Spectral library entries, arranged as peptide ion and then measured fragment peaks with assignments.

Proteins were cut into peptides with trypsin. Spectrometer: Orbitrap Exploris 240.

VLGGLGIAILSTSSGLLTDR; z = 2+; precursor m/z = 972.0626
171.113	32	internal LG
175.119	244	y(1)
185.165	110	a(2)
203.084	46	?
213.160	73	b(2)
228.134	84	internal LGG
242.150	37	internal GIA
270.181	36	b(3)
281.222	53	?
285.156	73	internal GGLG
299.208	51	a(4)
313.223	98	?
327.203	159	b(4)
338.243	35	?
341.218	109	internal LGGL
353.219	42	?
355.234	55	internal LGIA
356.229	36	?
370.245	123	?
384.225	89	?
391.193	72	y(3)
395.265	69	?
398.240	145	?
412.293	124	a(5)
440.288	52	b(5)
441.283	49	?
452.287	67	?
466.303	62	?
469.277	90	?
469.314	157	a(6)
479.298	40	b(6)-18
483.329	99	?
497.308	208	b(6)
504.277	70	y(4)
508.350	40	?
511.324	114	?
540.350	34	?
554.367	60	?
564.348	48	?
565.371	52	?
568.345	97	?
582.358	72	?
582.399	84	a(7)
592.384	43	b(7)-18
610.392	83	b(7)
636.407	33	?
653.434	63	a(8)
663.419	77	b(8)-18
674.384	62	y(6)
681.428	181	b(8)
695.443	54	?
761.415	93	y(7)
776.504	38	b(9)-18
794.514	74	b(9)
848.447	161	y(8)
949.495	236	y(9)
1036.526	730	y(10)
1149.611	871	y(11)
1262.695	539	y(12)
1315.722	38	y(13)-18
1333.733	999	y(13)
1446.817	134	y(14)
1503.838	416	y(15)
1730.965	70	y(18)
ID confidence: 99%